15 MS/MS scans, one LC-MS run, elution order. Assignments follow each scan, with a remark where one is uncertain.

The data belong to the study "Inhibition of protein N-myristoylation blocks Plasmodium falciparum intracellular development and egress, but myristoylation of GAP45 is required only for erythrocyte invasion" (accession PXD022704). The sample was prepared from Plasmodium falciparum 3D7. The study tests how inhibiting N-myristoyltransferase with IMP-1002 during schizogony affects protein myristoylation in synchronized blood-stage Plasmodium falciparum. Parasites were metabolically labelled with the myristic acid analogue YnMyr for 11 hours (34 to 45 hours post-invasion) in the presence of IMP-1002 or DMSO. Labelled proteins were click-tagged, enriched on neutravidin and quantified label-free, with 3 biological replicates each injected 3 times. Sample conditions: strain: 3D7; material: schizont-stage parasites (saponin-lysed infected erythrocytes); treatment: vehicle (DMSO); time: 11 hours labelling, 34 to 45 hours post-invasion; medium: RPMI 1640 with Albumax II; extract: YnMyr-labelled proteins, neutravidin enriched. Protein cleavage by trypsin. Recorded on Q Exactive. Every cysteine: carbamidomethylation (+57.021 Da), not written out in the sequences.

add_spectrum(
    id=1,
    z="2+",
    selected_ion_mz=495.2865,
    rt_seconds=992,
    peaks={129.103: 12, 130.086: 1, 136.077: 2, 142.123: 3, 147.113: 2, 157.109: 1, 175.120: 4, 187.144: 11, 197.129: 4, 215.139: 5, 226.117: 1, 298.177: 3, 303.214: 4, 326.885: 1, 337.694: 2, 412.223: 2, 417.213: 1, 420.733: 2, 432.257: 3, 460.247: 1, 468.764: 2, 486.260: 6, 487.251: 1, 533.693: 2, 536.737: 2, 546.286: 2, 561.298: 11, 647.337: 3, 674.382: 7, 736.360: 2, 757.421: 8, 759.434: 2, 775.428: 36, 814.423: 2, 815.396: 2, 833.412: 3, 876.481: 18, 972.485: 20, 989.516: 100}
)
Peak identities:
| m/z | ion |
|---|---|
| 147.113 | y(1) +K |
| 303.214 | y(2) +R |
| 432.257 | y(3) +E |
| 561.298 | y(4) +E |
| 674.382 | y(5) +L |
| 337.694 | y(5)^2 |
| 775.428 | y(6) +T |
| 876.481 | y(7) +T |
| 215.139 | b(2) +LT |
| 129.103 | y(1)-18 |
| 130.086 | y(1)-17 |
| 757.421 | y(6)-18 |
| 197.129 | b(2)-18 |
| 298.177 | b(3)-18 |
| 187.144 | a(2) |
Possible sequences: {"LTTLEERK": "99%"}
Modifications: none; Intensity explained: 43%; Cleavages seen: 7 of 7; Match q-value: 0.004; Organism: Plasmodium falciparum

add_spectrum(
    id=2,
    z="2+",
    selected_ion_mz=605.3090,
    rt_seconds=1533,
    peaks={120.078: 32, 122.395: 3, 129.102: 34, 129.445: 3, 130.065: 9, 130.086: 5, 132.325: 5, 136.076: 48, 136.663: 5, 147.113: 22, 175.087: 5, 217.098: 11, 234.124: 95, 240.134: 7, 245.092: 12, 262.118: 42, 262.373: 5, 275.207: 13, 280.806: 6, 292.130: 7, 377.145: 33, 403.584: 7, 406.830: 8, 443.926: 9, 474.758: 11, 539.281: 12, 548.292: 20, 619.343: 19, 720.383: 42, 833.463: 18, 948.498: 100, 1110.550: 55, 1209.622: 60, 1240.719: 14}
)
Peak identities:
| m/z | ion |
|---|---|
| 147.113 | y(1) +K |
| 275.207 | y(2) +K |
| 619.343 | y(5) +SQE |
| 720.383 | y(6) +T |
| 833.463 | y(7) +L |
| 948.498 | y(8) +D |
| 474.758 | y(8)^2 |
| 548.292 | y(9)^2 +F |
| 262.118 | b(2) +NF |
| 377.145 | b(3) +D |
| 129.102 | y(1)-18 |
| 130.086 | y(1)-17 |
| 539.281 | y(9)-18^2 |
| 245.092 | b(2)-17 |
| 234.124 | a(2) |
Possible sequences: {"NFDLTSQEKK": "99%"}
Modifications: none; Intensity explained: 61%; Cleavages seen: 7 of 9; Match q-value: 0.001; Organism: Plasmodium falciparum

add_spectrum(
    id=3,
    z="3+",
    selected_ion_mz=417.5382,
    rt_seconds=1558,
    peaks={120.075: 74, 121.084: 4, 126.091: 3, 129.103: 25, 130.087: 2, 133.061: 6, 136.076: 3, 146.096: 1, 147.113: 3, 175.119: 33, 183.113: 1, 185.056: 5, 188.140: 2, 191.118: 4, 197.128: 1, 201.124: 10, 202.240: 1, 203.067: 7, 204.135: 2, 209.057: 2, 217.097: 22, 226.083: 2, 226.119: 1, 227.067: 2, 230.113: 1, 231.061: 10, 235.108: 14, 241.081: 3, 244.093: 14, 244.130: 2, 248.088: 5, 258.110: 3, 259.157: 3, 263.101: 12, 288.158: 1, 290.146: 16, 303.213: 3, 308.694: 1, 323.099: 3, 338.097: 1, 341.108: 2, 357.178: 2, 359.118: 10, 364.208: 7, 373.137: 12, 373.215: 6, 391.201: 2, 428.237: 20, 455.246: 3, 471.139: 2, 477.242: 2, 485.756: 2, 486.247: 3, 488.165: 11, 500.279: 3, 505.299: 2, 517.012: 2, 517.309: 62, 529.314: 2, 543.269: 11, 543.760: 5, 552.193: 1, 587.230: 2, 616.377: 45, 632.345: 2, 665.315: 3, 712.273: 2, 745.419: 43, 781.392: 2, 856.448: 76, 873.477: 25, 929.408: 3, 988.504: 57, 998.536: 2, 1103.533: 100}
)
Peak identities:
| m/z | ion |
|---|---|
| 175.119 | y(1) +R |
| 290.146 | y(2) +D |
| 517.309 | y(4) +VK |
| 259.157 | y(4)^2 |
| 616.377 | y(5) +V |
| 308.694 | y(5)^2 |
| 745.419 | y(6) +E |
| 373.215 | y(6)^2 |
| 873.477 | y(7) +Q |
| 988.504 | y(8) +D |
| 1103.533 | y(9) +D |
| 263.101 | b(2) +FD |
| 500.279 | y(4)-17 |
| 364.208 | y(6)-18^2 |
| 856.448 | y(7)-17 |
| 428.237 | y(7)-18^2 |
| 485.756 | y(8)-18^2 |
| 486.247 | y(8)-17^2 |
| 543.269 | y(9)-18^2 |
| 543.760 | y(9)-17^2 |
| 235.108 | a(2) |
| 203.067 | DD-28 internal |
| 230.113 | QE-28 internal |
| 231.061 | DD internal |
| 244.093 | DQ internal |
| 244.130 | KD internal |
| 258.110 | QE internal |
| 357.178 | QEV internal |
| 359.118 | DDQ internal |
| 373.137 | DQE internal |
| 488.165 | DDQE internal |
Possible sequences: {"FDDQEVVKDR": "99%"}
Modifications: none; Intensity explained: 73%; Cleavages seen: 8 of 9; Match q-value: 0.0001; Organism: Plasmodium falciparum

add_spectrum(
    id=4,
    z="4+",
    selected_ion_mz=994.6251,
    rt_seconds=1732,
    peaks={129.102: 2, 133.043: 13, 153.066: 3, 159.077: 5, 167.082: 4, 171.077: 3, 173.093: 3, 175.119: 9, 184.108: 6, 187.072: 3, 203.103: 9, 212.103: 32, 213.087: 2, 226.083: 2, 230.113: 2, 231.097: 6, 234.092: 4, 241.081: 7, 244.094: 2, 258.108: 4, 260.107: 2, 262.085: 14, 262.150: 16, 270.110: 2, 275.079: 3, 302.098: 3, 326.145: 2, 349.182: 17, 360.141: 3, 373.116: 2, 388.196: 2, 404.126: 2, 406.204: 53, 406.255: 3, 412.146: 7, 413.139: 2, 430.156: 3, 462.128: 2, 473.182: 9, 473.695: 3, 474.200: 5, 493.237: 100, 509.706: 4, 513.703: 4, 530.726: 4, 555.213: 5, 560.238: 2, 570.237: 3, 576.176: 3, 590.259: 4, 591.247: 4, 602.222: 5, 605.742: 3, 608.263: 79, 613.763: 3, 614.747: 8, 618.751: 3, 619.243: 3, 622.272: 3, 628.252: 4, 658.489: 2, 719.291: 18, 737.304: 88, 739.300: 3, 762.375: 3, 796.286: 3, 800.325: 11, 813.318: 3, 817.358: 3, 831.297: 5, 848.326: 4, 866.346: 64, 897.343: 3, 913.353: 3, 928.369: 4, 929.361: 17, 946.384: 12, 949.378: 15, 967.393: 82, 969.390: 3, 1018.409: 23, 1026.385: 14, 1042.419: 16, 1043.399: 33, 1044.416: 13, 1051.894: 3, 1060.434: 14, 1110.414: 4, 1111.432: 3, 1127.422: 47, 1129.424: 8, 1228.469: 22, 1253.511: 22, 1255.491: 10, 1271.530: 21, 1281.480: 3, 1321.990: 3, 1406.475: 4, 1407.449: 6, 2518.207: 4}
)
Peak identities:
| m/z | ion |
|---|---|
| 175.119 | y(1) +R |
| 262.150 | y(2) +S |
| 349.182 | y(3) +S |
| 406.204 | y(4) +G |
| 493.237 | y(5) +S |
| 608.263 | y(6) +D |
| 737.304 | y(7) +E |
| 866.346 | y(8) +E |
| 967.393 | y(9) +T |
| 1127.422 | y(10) +C |
| 1228.469 | y(11) +T |
| 614.747 | y(11)^2 |
| 1051.894 | y(20)^2 |
| 258.108 | b(2) +QE |
| 430.156 | b(4) +GD |
| 817.358 | b(7) +KCV |
| 946.384 | b(8) +E |
| 473.695 | b(8)^2 |
| 1060.434 | b(9) +N |
| 530.726 | b(9)^2 |
| 1281.480 | b(23)^2 |
| 388.196 | y(4)-18 |
| 590.259 | y(6)-18 |
| 719.291 | y(7)-18 |
| 848.326 | y(8)-18 |
| 949.378 | y(9)-18 |
| 555.213 | y(10)-18^2 |
| 605.742 | y(11)-18^2 |
| 241.081 | b(2)-17 |
| 412.146 | b(4)-18 |
| 800.325 | b(7)-17 |
| 928.369 | b(8)-18 |
| 929.361 | b(8)-17 |
| 1042.419 | b(9)-18 |
| 1043.399 | b(9)-17 |
| 570.237 | b(10)-18^2 |
| 1255.491 | b(11)-17 |
| 628.252 | b(11)-17^2 |
| 230.113 | a(2) |
| 159.077 | EG-28 internal |
| 173.093 | AT internal |
| 184.108 | NP-28 internal |
| 187.072 | EG internal |
| 203.103 | TE-28 internal |
| 212.103 | NP internal |
| 213.087 | PD internal |
| 226.083 | EN-18 internal |
| 231.097 | TE internal |
| 234.092 | TC-28 internal |
| 244.094 | EN internal |
| 260.107 | CV internal |
| 262.085 | TC internal |
| 275.079 | CN internal |
| 302.098 | EGD internal |
| 360.141 | TEE internal |
| 404.126 | CNE internal |
| 462.128 | CDAD internal |
| 473.182 | PTCN internal |
| 602.222 | PTCNE internal |
| 133.043 | immonium C(cam) |
Possible sequences: {"QEGDKCVENPDPTCNENNGGCDADATCTEEDSGSSR": "98%"}
Modifications: only the fixed ones; Intensity explained: 81%; Cleavages seen: 18 of 35; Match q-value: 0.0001; Organism: Plasmodium falciparum

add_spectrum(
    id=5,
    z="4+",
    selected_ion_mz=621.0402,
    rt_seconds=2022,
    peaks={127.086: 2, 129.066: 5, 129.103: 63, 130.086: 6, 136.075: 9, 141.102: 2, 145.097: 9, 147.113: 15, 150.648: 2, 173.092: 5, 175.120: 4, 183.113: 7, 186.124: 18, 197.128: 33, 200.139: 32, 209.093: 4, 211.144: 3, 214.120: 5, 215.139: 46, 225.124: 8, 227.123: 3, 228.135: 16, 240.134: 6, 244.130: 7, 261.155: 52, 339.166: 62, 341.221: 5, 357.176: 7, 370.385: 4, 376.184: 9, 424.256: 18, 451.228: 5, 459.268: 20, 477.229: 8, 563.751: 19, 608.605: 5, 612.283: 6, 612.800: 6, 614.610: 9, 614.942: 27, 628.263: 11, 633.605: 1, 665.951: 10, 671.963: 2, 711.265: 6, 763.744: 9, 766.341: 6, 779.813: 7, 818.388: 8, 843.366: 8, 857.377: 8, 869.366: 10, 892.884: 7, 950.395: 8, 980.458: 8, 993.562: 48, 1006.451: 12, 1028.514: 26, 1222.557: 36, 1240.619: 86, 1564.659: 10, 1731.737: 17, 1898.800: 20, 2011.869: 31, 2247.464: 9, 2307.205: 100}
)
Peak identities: -
Possible sequences: no reliable match

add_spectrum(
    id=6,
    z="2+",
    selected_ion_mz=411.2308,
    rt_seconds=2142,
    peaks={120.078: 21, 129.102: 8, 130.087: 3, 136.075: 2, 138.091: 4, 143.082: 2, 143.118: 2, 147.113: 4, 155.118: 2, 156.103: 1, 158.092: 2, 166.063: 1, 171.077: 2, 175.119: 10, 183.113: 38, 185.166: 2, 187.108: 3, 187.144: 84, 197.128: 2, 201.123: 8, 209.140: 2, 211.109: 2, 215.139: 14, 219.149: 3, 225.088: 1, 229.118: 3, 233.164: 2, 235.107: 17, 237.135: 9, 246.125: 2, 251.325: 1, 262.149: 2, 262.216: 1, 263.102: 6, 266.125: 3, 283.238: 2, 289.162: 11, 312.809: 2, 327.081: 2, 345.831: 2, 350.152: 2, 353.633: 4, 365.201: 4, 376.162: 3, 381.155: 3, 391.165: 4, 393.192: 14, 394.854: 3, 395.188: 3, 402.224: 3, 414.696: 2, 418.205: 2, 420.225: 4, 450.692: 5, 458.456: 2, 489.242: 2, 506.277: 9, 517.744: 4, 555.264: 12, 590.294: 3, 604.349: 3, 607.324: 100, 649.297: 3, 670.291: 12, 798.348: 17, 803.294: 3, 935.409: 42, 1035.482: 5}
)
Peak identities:
| m/z | ion |
|---|---|
| 175.119 | y(1) +R |
| 262.149 | y(2) +S |
| 393.192 | y(3) +M |
| 506.277 | y(4) +L |
| 607.324 | y(5) +T |
| 215.139 | b(2) +TI |
| 158.092 | y(1)-17 |
| 376.162 | y(3)-17 |
| 590.294 | y(5)-17 |
| 197.128 | b(2)-18 |
| 187.144 | a(2) |
| 402.224 | precursor-18^2 |
Possible sequences: {"TITLMSR": "90%"}
Modifications: none; Intensity explained: 44%; Cleavages seen: 5 of 6; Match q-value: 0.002; Organism: Plasmodium falciparum
Probable co-eluting peptide: EVLDFVHQDHENR, 4+, precursor 410.20. Ions: b(2) 229.118, y(2) 289.162, y(3) 418.205, y(4) 555.264, y(5) 670.291, y(6) 798.348, y(7) 935.409

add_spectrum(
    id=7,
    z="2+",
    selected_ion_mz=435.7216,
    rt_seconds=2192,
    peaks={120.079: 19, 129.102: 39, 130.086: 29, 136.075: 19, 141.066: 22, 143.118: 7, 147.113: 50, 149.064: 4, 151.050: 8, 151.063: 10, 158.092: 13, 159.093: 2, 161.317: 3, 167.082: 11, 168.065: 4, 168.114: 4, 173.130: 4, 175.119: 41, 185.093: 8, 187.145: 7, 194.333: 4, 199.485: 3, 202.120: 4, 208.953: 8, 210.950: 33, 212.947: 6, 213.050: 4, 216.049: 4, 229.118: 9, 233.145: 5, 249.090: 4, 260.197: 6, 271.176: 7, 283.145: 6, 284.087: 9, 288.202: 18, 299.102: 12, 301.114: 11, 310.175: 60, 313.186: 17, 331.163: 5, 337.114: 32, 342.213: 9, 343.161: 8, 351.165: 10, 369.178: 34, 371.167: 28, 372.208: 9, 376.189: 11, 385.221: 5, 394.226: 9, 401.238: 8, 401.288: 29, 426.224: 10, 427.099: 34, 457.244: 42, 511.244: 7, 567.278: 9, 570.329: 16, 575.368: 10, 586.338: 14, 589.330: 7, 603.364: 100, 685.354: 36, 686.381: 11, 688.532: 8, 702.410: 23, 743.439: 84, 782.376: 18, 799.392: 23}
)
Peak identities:
| m/z | ion |
|---|---|
| 147.113 | y(1) +K |
| 310.175 | y(2) +Y |
| 457.244 | y(3) +F |
| 570.329 | y(4) +L |
| 685.354 | y(5) +D |
| 799.392 | y(6) +N |
| 301.114 | b(3) +AND |
| 129.102 | y(1)-18 |
| 130.086 | y(1)-17 |
| 782.376 | y(6)-17 |
| 284.087 | b(3)-17 |
| 158.092 | a(2) |
| 343.161 | NDL internal |
| 120.079 | immonium F |
| 136.075 | immonium Y |
Possible sequences: {"ANDLFYK": "95%"}
Modifications: none; Intensity explained: 33%; Cleavages seen: 6 of 6; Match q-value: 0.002; Organism: Plasmodium falciparum

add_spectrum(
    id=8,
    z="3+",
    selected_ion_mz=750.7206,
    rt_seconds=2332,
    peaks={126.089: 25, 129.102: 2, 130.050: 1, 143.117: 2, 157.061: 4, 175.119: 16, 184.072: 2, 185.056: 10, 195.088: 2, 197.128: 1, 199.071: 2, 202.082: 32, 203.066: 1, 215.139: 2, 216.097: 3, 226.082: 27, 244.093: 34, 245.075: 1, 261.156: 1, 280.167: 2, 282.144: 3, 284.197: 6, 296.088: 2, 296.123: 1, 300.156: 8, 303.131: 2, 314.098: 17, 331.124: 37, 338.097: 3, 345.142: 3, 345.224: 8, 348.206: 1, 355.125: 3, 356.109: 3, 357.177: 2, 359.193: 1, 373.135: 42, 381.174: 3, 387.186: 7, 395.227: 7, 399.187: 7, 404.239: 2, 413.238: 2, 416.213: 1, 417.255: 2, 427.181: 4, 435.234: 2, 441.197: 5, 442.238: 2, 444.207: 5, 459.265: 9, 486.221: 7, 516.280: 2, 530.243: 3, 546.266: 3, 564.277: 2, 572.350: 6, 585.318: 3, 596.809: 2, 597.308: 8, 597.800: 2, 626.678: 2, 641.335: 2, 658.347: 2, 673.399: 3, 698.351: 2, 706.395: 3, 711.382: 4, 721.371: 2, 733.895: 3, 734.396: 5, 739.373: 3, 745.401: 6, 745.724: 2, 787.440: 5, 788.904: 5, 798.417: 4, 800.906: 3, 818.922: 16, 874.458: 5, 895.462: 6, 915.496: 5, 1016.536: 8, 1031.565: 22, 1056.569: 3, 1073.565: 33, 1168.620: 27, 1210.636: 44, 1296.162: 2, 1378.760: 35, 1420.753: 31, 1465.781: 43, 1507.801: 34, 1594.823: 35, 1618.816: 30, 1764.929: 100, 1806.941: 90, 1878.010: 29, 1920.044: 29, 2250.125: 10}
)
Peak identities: -
Possible sequences: none found

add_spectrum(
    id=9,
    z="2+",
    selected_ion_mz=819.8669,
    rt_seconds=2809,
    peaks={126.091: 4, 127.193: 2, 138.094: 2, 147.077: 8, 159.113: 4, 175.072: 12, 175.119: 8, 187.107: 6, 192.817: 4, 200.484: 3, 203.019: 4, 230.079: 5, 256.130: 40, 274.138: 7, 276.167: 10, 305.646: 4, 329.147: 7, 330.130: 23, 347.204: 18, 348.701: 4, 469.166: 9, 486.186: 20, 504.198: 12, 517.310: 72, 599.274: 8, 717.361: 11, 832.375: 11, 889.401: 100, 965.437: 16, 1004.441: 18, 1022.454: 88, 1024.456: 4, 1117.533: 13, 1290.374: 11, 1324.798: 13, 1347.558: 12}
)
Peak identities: -
Possible sequences: not identified

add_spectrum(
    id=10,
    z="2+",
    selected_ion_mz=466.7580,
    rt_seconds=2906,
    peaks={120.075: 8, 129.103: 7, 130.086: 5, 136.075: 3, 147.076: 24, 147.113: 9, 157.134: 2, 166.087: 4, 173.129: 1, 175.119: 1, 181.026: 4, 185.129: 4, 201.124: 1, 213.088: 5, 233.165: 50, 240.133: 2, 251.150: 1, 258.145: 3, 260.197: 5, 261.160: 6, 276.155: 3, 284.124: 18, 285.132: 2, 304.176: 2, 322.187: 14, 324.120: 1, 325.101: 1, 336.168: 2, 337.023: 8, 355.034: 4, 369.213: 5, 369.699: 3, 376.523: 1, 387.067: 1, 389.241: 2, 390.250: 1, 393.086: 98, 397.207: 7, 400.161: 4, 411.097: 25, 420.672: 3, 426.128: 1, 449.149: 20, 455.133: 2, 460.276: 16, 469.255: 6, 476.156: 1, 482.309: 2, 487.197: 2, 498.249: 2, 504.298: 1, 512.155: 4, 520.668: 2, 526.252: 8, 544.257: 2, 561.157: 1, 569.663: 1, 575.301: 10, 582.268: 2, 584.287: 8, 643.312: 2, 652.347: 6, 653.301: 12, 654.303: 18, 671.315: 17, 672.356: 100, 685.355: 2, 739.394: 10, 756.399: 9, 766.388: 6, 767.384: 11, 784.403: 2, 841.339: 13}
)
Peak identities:
| m/z | ion |
|---|---|
| 147.113 | y(1) +K |
| 276.155 | y(2) +E |
| 389.241 | y(3) +L |
| 460.276 | y(4) +A |
| 575.301 | y(5) +D |
| 672.356 | y(6) +P |
| 261.160 | b(2) +LF |
| 129.103 | y(1)-18 |
| 130.086 | y(1)-17 |
| 258.145 | y(2)-18 |
| 233.165 | a(2) |
| 284.124 | PDA internal |
| 397.207 | PDAL internal |
| 526.252 | PDALE internal |
Possible sequences: {"LFPDALEK": "95%"}
Modifications: none; Intensity explained: 38%; Cleavages seen: 6 of 7; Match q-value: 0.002; Organism: Plasmodium falciparum

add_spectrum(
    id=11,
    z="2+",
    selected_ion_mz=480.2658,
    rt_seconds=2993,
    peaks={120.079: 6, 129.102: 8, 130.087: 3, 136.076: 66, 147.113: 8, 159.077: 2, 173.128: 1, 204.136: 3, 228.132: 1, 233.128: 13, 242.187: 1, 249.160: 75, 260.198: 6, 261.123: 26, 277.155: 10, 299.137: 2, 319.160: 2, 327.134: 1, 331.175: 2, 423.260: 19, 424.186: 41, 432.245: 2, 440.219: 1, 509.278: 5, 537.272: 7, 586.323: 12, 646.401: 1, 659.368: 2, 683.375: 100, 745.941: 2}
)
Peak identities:
| m/z | ion |
|---|---|
| 147.113 | y(1) +K |
| 260.198 | y(2) +L |
| 423.260 | y(3) +Y |
| 586.323 | y(4) +Y |
| 683.375 | y(5) +P |
| 277.155 | b(2) +YL |
| 537.272 | b(4) +PY |
| 129.102 | y(1)-18 |
| 130.087 | y(1)-17 |
| 242.187 | y(2)-18 |
| 249.160 | a(2) |
| 509.278 | a(4) |
| 233.128 | PY-28 internal |
| 261.123 | PY internal |
| 299.137 | YY-28 internal |
| 327.134 | YY internal |
| 424.186 | PYY internal |
| 440.219 | YYL internal |
| 136.076 | immonium Y |
Possible sequences: {"YLPYYLK": "90%"}
Modifications: none; Intensity explained: 94%; Cleavages seen: 5 of 6; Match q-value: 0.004; Organism: Plasmodium falciparum

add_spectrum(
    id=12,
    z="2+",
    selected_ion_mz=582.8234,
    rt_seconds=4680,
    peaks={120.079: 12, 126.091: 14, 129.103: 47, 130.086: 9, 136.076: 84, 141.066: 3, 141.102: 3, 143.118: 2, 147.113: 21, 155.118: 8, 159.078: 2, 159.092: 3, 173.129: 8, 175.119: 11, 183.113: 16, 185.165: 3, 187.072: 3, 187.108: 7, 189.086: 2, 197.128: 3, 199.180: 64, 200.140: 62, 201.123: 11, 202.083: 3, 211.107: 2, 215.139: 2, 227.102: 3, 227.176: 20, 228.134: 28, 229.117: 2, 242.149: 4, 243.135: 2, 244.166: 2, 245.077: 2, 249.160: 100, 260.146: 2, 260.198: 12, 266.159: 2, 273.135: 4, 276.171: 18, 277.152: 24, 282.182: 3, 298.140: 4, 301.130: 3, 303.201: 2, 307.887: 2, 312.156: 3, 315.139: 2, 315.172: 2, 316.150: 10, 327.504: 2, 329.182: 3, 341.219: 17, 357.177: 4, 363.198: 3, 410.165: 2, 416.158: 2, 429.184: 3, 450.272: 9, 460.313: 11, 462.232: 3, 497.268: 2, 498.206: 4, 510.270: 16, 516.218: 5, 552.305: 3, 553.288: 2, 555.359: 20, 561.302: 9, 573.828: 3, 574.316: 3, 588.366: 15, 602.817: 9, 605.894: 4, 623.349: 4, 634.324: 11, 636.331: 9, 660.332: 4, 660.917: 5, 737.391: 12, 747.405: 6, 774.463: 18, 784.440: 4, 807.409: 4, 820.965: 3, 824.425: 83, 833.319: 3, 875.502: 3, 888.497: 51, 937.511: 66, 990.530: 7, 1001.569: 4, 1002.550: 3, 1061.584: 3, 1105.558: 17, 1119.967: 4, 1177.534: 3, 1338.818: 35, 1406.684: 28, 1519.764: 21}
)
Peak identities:
| m/z | ion |
|---|---|
| 175.119 | y(1) +R |
| 276.171 | y(2) +T |
| 363.198 | y(3) +S |
| 510.270 | y(4) +F |
| 623.349 | y(5) +I |
| 737.391 | y(6) +N |
| 824.425 | y(7) +S |
| 937.511 | y(8) +I |
| 228.134 | b(2) +NL |
| 341.219 | b(3) +I |
| 990.530 | b(9) |
| 807.409 | y(7)-17 |
| 211.107 | b(2)-17 |
| 784.440 | b(7)-18 |
| 200.140 | a(2) |
| 574.316 | precursor-17^2 |
| 462.232 | SNIF internal |
| 120.079 | immonium F |
Possible sequences: {"NLISNIFSTR": "98%"}
Modifications: none; Intensity explained: 29%; Cleavages seen: 8 of 9; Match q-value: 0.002; Organism: Plasmodium falciparum

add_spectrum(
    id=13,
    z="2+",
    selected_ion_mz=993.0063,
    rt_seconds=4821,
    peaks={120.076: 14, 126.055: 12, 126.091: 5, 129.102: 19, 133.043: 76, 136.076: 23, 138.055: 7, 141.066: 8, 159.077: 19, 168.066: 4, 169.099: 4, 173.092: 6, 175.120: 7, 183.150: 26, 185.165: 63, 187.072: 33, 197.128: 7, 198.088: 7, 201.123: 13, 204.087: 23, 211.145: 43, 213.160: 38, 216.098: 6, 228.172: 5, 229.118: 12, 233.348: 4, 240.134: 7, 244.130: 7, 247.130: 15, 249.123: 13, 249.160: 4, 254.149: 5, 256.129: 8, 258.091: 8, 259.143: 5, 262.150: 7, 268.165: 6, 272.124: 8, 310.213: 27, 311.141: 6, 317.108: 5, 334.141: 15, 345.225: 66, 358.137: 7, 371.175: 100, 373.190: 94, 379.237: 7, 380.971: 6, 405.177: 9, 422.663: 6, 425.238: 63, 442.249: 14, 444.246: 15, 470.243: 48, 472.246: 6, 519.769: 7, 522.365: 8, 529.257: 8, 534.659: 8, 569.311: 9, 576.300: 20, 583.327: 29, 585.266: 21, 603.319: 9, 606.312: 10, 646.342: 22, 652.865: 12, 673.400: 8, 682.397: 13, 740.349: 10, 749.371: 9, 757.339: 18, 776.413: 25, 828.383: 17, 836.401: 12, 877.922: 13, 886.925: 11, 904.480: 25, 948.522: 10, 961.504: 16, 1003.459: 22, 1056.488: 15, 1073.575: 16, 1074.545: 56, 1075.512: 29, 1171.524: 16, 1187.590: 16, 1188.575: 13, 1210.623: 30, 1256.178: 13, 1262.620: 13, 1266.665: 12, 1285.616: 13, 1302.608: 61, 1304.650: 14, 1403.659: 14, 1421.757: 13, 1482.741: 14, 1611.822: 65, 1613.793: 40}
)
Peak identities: -
Possible sequences: unassigned
Some peaks fit a peptide that may have been co-isolated: VICPLVDLANNEKDGVDL, 2+, precursor 992.50. Ions: b(2) 213.160, y(2) 247.130, b(3) 373.190, b(4) 470.243, b(5) 583.327, y(6) 646.342, b(6) 682.397, y(11) 1187.590, y(15) 1611.822

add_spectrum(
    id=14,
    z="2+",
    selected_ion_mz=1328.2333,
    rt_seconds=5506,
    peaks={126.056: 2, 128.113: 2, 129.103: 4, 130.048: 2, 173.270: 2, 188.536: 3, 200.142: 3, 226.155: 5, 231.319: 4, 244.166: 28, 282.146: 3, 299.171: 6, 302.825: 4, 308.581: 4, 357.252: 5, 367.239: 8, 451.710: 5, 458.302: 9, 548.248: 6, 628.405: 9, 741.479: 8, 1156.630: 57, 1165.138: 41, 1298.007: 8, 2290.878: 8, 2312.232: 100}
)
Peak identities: -
Possible sequences: no confident match

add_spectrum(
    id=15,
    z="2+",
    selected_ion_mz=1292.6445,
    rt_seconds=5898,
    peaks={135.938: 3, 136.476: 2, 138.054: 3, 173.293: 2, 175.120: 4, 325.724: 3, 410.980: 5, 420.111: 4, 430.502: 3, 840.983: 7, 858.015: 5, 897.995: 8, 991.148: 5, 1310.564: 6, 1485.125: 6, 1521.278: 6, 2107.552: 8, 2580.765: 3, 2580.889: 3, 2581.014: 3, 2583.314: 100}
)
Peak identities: -
Possible sequences: no peptide assigned